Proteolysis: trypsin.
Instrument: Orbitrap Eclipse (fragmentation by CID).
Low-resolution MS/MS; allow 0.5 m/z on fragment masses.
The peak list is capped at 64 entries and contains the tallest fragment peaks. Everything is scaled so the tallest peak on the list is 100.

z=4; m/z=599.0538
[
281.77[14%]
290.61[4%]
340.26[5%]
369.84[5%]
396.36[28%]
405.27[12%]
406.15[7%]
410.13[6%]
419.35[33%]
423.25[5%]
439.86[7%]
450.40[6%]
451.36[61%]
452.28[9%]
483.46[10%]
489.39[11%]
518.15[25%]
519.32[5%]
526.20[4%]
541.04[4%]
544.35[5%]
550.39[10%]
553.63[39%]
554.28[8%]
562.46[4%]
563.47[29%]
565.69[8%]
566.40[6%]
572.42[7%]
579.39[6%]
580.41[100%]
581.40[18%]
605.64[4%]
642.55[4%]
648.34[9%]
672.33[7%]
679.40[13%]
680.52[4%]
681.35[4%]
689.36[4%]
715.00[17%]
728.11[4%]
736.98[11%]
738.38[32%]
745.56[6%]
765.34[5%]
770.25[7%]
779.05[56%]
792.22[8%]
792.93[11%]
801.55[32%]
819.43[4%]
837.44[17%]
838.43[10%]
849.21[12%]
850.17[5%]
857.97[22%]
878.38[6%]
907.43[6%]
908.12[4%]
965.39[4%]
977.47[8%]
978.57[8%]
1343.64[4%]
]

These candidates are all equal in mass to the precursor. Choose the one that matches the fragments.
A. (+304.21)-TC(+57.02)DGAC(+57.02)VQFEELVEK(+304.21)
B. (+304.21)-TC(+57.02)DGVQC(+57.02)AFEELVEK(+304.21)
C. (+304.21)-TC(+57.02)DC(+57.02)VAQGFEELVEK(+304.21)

It's B: (+304.21)-TC(+57.02)DGVQC(+57.02)AFEELVEK(+304.21). How many b and y ions match? 14 for A, 17 for B and 12 for C.

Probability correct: 99%
Peak annotations: y3++ (340.26), b5++ (419.35), y1 (451.36), y1 13C (452.28), b6++ (483.46), b7-H2O++ (554.28), y2-H2O (562.46), b7++ (563.47), b2 (566.40), y2 (580.41), y2 13C (581.40), b9++ (672.33), y3 (679.40), y3 13C (680.52), b3 (681.35), y9++ (715.00), b10++ (736.98), b4 (738.38), y10++ (779.05), b11++ (801.55), b5 (837.44), b5 13C (838.43), b12-H2O++ (849.21), b12++ (857.97), b13++ (907.43), b6 (965.39), b9 (1343.64)